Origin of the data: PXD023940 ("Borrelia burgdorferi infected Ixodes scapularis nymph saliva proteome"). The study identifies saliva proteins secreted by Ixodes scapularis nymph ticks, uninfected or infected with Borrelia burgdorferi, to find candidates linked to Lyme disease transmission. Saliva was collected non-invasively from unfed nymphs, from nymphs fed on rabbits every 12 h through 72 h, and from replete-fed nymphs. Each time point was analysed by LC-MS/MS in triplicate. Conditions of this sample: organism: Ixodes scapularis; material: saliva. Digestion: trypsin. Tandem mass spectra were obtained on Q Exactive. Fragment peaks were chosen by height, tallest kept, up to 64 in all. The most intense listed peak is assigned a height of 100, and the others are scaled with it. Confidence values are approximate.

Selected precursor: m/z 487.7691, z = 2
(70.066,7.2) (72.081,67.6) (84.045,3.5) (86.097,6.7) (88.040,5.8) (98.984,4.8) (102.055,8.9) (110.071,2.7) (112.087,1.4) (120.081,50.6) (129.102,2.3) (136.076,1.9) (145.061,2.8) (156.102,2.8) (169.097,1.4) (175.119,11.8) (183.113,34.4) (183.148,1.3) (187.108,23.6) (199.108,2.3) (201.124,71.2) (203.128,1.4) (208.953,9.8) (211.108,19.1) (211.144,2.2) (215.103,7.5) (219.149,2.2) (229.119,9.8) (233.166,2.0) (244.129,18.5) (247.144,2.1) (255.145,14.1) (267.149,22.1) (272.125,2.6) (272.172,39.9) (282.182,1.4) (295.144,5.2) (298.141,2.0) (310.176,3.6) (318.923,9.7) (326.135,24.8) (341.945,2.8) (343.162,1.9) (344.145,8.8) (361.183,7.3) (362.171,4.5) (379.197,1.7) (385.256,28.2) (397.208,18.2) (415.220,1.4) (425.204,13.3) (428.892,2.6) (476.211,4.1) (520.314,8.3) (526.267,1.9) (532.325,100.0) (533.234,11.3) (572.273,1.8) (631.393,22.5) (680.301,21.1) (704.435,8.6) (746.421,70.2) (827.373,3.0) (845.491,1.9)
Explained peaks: 532.325 y4; 201.124 a2; 746.421 y6; 72.081 imm. V; 120.081 imm. F; 272.172 y2; 385.256 y3; 326.135 b3-H2O; 187.108 internal VD-CO; 631.393 y5; 211.108 b2-H2O; 255.145 y2-NH3; 425.204 b4-H2O; 175.119 y1; 229.119 b2; 102.055 a1; 344.145 b3; 215.103 internal VD; 70.066 imm. P; 86.097 imm. L/I; 88.040 imm. D; 362.171 internal DVF; 84.045 imm. E-H2O; 211.144 internal LP; 219.149 internal VF-CO; 247.144 internal VF; 845.491 y7; 572.273 b5-H2O; 112.087 imm. R-NH3; 183.148 internal LP-CO
Interpretation: EVDVFLPR - 99%
Elemental formula: C45H71N11O13
Mass error: +0.4 ppm
Explained intensity: 74%
Backbone bonds with an ion: 7 of 7
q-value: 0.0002
Measured neutral mass: 973.524 Da
Order not shown by the fragments: none